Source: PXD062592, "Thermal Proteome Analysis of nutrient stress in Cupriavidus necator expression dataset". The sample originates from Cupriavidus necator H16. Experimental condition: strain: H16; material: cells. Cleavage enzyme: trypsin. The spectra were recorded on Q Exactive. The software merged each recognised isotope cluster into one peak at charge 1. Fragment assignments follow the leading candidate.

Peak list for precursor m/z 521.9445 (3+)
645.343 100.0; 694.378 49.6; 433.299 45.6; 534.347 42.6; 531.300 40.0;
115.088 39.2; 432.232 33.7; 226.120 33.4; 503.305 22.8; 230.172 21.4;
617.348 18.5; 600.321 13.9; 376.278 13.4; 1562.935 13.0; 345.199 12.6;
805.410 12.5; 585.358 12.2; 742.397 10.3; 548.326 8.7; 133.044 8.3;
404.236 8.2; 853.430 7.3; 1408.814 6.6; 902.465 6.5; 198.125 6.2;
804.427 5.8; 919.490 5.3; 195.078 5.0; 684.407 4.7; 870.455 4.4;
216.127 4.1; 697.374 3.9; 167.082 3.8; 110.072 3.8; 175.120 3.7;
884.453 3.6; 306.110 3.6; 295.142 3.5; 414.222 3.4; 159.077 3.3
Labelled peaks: 133.044 (imm C(cam)), 159.077 (TG internal), 198.125 (PQ-28 internal), 226.120 (PQ internal), 230.172 (tag ion), 345.199 (b1), 376.278 (y1), 404.236 (a2), 414.222 (b2-18), 432.232 (b2), 433.299 (y2), 503.305 (a3), 531.300 (b3), 534.347 (y3), 617.348 (a4), 645.343 (b4), 694.378 (y4), 742.397 (b5), 804.427 (y5-18), 805.410 (y5-17), 853.430 (b6-17), 870.455 (b6), 902.465 (y6-17), 919.490 (y6)
Assignment: [+229.1629]-DSVNPQC[+57.0215]TGK[+229.1629] - near certain
Modified residues: a TMT 6/10/11-plex tag on the N-terminus, carbamidomethylation on C7 and a TMT 6/10/11-plex tag on K10
Molecular formula: C59[13C]8H112N16[15N]2O22S
Precursor mass error: -0.7 ppm
Matched intensity: 79%
Bond coverage: 9 of 9
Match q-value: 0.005
Protein's organism: Cupriavidus necator
Measured neutral mass: 1562.812 Da
Stretches of unproven order: none